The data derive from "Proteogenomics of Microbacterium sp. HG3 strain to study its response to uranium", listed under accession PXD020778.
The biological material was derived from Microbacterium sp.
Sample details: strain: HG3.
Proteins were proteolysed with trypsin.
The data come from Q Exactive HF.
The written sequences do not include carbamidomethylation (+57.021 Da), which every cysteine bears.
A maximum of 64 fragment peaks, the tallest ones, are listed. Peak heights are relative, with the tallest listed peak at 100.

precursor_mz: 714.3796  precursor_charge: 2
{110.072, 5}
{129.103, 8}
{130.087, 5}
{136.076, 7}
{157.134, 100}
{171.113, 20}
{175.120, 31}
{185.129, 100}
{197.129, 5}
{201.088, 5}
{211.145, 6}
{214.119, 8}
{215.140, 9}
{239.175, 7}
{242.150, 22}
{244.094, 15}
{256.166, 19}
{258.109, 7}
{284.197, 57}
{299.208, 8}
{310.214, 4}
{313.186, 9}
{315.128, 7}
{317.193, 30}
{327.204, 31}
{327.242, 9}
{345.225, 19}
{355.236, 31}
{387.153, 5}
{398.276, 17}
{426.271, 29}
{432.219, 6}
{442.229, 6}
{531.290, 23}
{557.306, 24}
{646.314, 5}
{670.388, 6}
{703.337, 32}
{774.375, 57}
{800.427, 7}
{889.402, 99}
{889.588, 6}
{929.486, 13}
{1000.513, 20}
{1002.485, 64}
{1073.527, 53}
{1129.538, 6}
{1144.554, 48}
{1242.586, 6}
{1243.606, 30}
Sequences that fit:
1) ALVAAIDAGDVDAAR	secure
Modifications: none; Formula: C60H102N18O22; Precursor error: +2.1 ppm; Explained intensity: 75%; Cleavages seen: 12 of 14; Measured neutral mass: 1426.745 Da; Order not shown by the fragments: A1-L2
Fragment ions:
{110.072, 5} ?
{129.103, 8} ?
{130.087, 5} ?
{136.076, 7} ?
{157.134, 100} a(2)
{171.113, 20} int. VA
{175.120, 31} y(1)
{185.129, 100} b(2)
{197.129, 5} ?
{201.088, 5} ?
{211.145, 6} ?
{214.119, 8} ?
{215.140, 9} ?
{239.175, 7} ?
{242.150, 22} ?
{244.094, 15} int. DAG
{256.166, 19} int. AAI
{258.109, 7} int. DAA
{284.197, 57} b(3)
{299.208, 8} ?
{310.214, 4} ?
{313.186, 9} ?
{315.128, 7} ?
{317.193, 30} y(3)
{327.204, 31} ?
{327.242, 9} a(4)
{345.225, 19} ?
{355.236, 31} b(4)
{387.153, 5} int. GDVD
{398.276, 17} a(5)
{426.271, 29} b(5)
{432.219, 6} y(4)
{442.229, 6} ?
{531.290, 23} y(5)
{557.306, 24} ?
{646.314, 5} y(6)
{670.388, 6} ?
{703.337, 32} y(7)
{774.375, 57} y(8)
{800.427, 7} ?
{889.402, 99} y(9)
{889.588, 6} ?
{929.486, 13} ?
{1000.513, 20} ?
{1002.485, 64} y(10)
{1073.527, 53} y(11)
{1129.538, 6} ?
{1144.554, 48} y(12)
{1242.586, 6} ?
{1243.606, 30} ?
Apparently also in the isolation window: AIGGEAEELPDGLR, charge 2, m/z 713.86; its peaks: b(3) 242.150, y(3) 345.225, y(5) 557.306, y(6) 670.388